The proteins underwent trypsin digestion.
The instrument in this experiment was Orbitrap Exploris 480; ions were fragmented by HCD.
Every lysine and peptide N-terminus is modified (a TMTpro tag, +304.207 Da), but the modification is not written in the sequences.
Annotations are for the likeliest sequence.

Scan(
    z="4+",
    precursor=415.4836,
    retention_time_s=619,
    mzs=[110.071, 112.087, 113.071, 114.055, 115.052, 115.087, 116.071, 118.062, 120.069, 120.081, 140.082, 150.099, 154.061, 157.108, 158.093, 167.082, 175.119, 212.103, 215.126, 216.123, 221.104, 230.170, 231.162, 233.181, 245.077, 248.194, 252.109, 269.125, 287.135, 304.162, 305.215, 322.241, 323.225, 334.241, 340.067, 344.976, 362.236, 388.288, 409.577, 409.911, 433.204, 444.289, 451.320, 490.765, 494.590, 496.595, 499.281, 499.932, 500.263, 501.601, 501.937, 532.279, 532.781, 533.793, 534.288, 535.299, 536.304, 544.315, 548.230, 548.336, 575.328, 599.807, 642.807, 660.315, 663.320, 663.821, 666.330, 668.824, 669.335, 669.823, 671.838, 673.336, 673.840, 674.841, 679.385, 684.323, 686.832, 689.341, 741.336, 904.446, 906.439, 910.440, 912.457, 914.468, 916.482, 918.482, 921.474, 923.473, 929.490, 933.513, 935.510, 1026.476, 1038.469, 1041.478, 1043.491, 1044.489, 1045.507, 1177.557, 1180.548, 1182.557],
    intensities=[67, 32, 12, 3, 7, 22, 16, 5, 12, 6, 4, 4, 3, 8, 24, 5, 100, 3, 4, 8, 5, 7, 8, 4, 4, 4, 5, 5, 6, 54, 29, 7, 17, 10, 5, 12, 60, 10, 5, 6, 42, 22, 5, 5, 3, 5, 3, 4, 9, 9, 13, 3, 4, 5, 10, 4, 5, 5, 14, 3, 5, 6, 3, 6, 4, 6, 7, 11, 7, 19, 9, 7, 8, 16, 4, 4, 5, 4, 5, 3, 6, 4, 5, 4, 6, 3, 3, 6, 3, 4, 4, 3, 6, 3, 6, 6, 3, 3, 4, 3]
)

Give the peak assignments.
112.087 -> imm. R-NH3, 157.108 -> y1-H2O, 158.093 -> y1-NH3, 175.119 -> y1, 231.162 -> b1^2, 287.135 -> y2-NH3, 304.162 -> y2, 305.215 -> tag ion, 409.577 -> b5^3, 409.911 -> b5^3 iso1, 433.204 -> y3, 490.765 -> y5^2, 534.288 -> y6^2, 548.230 -> y4, 575.328 -> b2-NH3, 599.807 -> y7^2, 679.385 -> b3

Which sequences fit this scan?
RMSKDEER
P(correct): 0.99
Other possibilities: none close

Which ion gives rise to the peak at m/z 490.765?
The signal at m/z 490.765 corresponds to y5^2, namely the last 5 residues (KDEER), charge 2+.

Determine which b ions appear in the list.
b1, b3 and b5.